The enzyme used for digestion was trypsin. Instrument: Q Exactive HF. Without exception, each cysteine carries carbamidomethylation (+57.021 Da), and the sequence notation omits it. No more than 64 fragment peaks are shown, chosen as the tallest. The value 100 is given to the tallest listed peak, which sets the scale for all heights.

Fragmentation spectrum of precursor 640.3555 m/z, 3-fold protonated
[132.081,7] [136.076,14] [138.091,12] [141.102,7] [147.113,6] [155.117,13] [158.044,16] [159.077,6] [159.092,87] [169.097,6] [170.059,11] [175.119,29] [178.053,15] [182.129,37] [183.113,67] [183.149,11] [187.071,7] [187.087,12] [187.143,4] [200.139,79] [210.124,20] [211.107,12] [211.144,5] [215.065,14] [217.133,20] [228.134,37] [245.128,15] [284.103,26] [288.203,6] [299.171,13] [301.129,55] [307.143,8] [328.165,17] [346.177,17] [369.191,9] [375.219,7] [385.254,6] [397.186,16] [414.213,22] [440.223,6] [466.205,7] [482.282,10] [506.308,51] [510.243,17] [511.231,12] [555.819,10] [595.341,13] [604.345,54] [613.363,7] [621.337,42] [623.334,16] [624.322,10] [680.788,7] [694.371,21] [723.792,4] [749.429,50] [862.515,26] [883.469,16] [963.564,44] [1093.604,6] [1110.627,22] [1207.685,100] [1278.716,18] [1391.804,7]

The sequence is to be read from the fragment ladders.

Precursor: m/z 640.3555; charge: 3+; neutral mass: 1918.045 Da.

y series, C-terminal end first, starting from the mass of water plus a proton (19.018):
y1 175.119: +156.101 = R
y2 288.203: +113.084 = L/I
y4 506.308: +218.105 = perhaps A + F (order unknown)
y5 621.337: +115.029 = D
y6 749.429: +128.092 = K
y7 862.515: +113.086 = L/I
y8 963.564: +101.049 = T
y9 1110.627: +147.063 = F
y10 1207.685: +97.058 = P
y11 1278.716: +71.031 = A
y12 1391.804: +113.088 = L/I
MH+ minus the last y ion: 527.25 = a gap, not read here

The b-ion series, read from the N-terminus, with a start of 1.007 (one proton):
b2 228.134: +227.127 = perhaps A + R, or L/I + N, or Q + V (order unknown)
b3 414.213: +186.079 = W

Between the cleavages of b 414.213 and y 1391.804, by the precursor mass: 114.04 = N

Partial sequence: {227.127}WNLAPFTLKD{218.105}LR. Leu and Ile weigh the same, so both are written L.

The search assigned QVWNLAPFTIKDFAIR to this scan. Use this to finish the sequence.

227.127 = QV (calculated 227.127)
218.105 = FA (calculated 218.106)
Total: 1918.047 Da calculated, 1918.045 Da from the precursor.

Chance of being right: 99%
Labelled peaks:
  141.102 int AP-28
  159.092 W immonium
  169.097 int AP
  175.119 y1
  200.139 a2
  210.124 b2-18
  211.107 b2-17
  217.133 int PF-28
  228.134 b2
  245.128 int PF
  288.203 y2
  299.171 int NLA
  301.129 int WN
  328.165 int PFT-18
  346.177 int PFT
  375.219 y6^2
  397.186 b3-17
  414.213 b3
  482.282 y8^2
  506.308 y4
  510.243 b4-18
  511.231 b4-17
  555.819 y9^2
  595.341 y10-18^2
  604.345 y10^2
  621.337 y5
  623.334 b5-18
  694.371 b6-18
  749.429 y6
  862.515 y7
  963.564 y8
  1093.604 y9-17
  1110.627 y9
  1207.685 y10
  1278.716 y11
  1391.804 y12